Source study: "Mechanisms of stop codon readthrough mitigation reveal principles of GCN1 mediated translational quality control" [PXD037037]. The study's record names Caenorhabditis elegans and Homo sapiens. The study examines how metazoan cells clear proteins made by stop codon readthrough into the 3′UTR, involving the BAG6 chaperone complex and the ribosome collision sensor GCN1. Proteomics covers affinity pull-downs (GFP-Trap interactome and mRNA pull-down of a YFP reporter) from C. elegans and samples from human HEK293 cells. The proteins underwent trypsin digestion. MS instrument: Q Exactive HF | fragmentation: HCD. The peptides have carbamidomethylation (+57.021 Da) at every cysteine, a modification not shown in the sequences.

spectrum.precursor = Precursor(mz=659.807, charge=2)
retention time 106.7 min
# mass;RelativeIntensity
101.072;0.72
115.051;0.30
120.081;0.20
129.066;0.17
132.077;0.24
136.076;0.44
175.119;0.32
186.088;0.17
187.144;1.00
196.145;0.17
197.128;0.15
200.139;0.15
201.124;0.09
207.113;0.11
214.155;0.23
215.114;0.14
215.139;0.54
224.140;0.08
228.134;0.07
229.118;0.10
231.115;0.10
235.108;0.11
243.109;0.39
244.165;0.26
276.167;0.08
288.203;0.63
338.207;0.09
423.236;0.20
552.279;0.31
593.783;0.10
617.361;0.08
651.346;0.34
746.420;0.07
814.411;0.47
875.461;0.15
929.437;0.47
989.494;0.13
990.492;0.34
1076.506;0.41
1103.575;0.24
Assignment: GGQFDYVEFTR
Reliability: 99%
Modified residues: none
Monoisotopic mass: 1317.5990 Da
Protein's organism: Caenorhabditis elegans
Measured neutral mass: 1317.599 Da
Residues the ladder does not order: none
Fragment matches:
101.07 → Q immonium
115.05 → b2+
120.08 → F immonium
136.08 → Y immonium
175.12 → y1+
186.09 → int(GQ)
201.12 → int(VE-CO)
215.11 → a3+
229.12 → int(VE)
243.11 → b3+
276.17 → y2+
423.24 → y3+
552.28 → y4+
593.78 → y9-H2O++
651.35 → y5+
814.41 → y6+
929.44 → y7+
1076.51 → y8+